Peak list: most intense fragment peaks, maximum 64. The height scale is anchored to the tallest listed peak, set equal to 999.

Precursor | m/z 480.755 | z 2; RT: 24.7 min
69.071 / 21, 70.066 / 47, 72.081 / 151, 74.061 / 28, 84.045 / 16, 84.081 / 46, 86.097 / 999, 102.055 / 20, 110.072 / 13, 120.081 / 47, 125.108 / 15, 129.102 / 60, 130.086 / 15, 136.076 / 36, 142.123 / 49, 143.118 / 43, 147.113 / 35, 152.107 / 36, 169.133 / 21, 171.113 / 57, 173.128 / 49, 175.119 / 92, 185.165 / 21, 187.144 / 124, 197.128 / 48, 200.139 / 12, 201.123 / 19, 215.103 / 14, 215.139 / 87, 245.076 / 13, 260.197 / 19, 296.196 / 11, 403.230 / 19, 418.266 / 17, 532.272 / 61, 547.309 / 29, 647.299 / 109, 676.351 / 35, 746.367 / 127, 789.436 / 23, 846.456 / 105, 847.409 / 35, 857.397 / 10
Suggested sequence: LTVDELDR (confidence 99%)
Formula: C40H69N11O16 | Matched intensity: 71% | Protein's organism: Coprothermobacter proteolyticus | Neutral mass: 959.495 Da | Stretches of unproven order: L6-D7
Assigned peaks:
72.08  imm. V
74.06  imm. T
84.05  imm. E-18
86.10  imm. L/I
102.06  imm. E
173.13  int(TV-28)
175.12  y1
187.14  a2
197.13  b2-18
201.12  int(TV)
215.10  int(VD)
215.14  b2
245.08  int(DE)
296.20  b3-18
403.23  y3
532.27  y4
647.30  y5
746.37  y6
847.41  y7

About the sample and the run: Protease: trypsin. Fragment spectra were generated by HCD and measured on Q Exactive.